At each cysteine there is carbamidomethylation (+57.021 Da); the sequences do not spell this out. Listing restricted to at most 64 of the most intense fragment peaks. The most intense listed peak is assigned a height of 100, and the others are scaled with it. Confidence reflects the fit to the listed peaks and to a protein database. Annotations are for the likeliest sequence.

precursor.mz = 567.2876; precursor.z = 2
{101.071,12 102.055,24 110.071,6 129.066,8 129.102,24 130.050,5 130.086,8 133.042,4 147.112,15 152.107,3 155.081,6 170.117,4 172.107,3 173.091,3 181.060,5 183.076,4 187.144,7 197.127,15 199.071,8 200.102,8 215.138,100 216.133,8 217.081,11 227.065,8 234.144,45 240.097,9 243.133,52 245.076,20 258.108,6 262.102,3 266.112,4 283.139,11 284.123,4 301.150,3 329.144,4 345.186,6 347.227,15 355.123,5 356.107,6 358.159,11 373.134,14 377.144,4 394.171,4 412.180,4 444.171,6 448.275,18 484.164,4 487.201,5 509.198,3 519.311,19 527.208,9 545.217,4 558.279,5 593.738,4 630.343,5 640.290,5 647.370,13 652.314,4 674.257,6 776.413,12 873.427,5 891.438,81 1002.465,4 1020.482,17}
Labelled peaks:
mz,ion
147.11,y1 +K
234.14,y2 +S
347.23,y3 +I
448.28,y4 +T
519.31,y5 +A
647.37,y6 +Q
776.41,y7 +E
891.44,y8 +D
1020.48,y9 +E
243.13,b2 +LE
358.16,b3 +D
487.20,b4 +E
129.10,y1-H2O
130.09,y1-NH3
216.13,y2-H2O
630.34,y6-NH3
873.43,y8-H2O
1002.47,y9-H2O
215.14,a2
558.28,prec-H2O^2+
155.08,int(AT-H2O)
172.11,int(QA-CO)
173.09,int(AT)
200.10,int(QA)
217.08,int(ED-CO)
227.07,int(ED-H2O)
240.10,int(EQ-H2O)
245.08,int(ED)
258.11,int(EQ)
283.14,int(QAT-H2O)
301.15,int(QAT)
329.14,int(EQA)
355.12,int(DEQ-H2O)
373.13,int(DEQ)
444.17,int(DEQA)
101.07,immonium Q
102.06,immonium E
Peptide call: LEDEQATISK [99%]
Modified residues: none
Share of listed intensity explained: 81%
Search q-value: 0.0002

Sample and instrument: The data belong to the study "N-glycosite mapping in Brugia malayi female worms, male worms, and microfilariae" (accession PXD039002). The specimen is from Brugia malayi. Experimental condition: material: whole worms; time: adult female; treatment: PNGase F deglycosylation in 18O water; extract: total tryptic peptides (no enrichment). The sample was digested using trypsin. Run on Q Exactive, fragmented with HCD.